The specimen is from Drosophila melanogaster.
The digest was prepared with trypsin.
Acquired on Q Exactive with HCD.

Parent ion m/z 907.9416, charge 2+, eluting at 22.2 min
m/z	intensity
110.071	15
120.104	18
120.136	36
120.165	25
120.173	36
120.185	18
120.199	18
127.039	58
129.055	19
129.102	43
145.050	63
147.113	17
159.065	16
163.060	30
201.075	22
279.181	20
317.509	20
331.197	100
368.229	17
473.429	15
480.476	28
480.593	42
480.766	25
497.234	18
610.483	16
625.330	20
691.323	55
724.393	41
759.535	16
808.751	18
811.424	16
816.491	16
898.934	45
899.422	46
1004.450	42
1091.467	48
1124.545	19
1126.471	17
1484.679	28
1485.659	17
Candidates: {"KPAAQEVSPTN[Deamidated]GSSEPSK": "90%"}
Modifications: deamidation on N11
Monoisotopic mass: 1813.8694 Da
Precursor error: -0.4 ppm
Explained intensity: 49%
Observed mass: 1813.869 Da
Fragment ions:
129.102 → y1-18
147.113 → y1
279.181 → b3-18
331.197 → y3
368.229 → b4
497.234 → int(PAAQE)
625.330 → b6
691.323 → y7
724.393 → b7
811.424 → b8
898.934 → prec-18^2+
899.422 → prec-17^2+
1004.450 → y10
1091.467 → y11
1124.545 → b11
1484.679 → b15